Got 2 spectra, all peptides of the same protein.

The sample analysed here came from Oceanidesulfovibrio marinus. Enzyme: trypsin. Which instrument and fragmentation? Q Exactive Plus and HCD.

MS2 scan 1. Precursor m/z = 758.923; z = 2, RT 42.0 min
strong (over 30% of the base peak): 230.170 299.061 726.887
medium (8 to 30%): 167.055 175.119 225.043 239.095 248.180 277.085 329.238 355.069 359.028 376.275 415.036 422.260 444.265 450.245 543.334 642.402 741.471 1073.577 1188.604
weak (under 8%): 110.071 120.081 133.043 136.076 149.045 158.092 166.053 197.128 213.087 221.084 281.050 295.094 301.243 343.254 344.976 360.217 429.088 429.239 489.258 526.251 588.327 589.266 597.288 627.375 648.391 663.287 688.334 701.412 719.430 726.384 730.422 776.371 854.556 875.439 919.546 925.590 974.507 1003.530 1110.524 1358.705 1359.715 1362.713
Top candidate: (tmt)-VDVVVLAAC(cam)GER [99%]
Assignments:
133.043  Imm-C(cam)
158.092  y1-NH3
175.119  y1
230.170  whole tag
301.243  a1
329.238  b1
444.265  b2
543.334  b3
642.402  b4
663.287  y6
741.471  b5
776.371  y7
854.556  b6
875.439  y8
925.590  b7
974.507  y9
1073.577  y10
1188.604  y11

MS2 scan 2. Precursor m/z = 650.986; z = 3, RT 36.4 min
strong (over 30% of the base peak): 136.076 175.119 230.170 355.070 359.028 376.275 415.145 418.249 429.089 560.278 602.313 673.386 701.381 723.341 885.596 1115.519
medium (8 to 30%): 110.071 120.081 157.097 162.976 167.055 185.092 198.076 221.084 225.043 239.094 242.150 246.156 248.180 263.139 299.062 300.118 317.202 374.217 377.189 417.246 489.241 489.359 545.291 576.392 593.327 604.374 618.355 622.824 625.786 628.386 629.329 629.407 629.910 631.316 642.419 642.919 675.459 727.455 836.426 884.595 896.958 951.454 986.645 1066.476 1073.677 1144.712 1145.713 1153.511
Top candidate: (tmt)-WEGVPSDDLYANEAR [99%]
Assignments:
136.076  Imm-Y
175.119  y1
230.170  whole tag
246.156  y2
300.118  internal-PSD
415.145  internal-PSDD
489.241  y4
545.291  b2
560.278  y5
602.313  b3
625.786  y11 2+
673.386  a4
701.381  b4
723.341  y6
836.426  y7
951.454  y8
1066.476  y9
1115.519  b8
1153.511  y10
Probable second peptide in the scan: (tmt)-STPIVSLK(tmt) (2+, m/z 651.92): y1 376.275, b2 418.249, y2 489.359, y3 576.392, b4 628.386, y4 675.459, b5 727.455, y6 885.596, y7 986.645

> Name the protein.
V-type ATP synthase alpha chain (atpA, A0ABX6NM12).

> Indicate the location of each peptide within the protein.
WEGVPSDDLYANEAR (35-49), VDVVVLAACGER (309-320).

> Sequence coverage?
The covered part amounts to 27 of 646 residues (4%).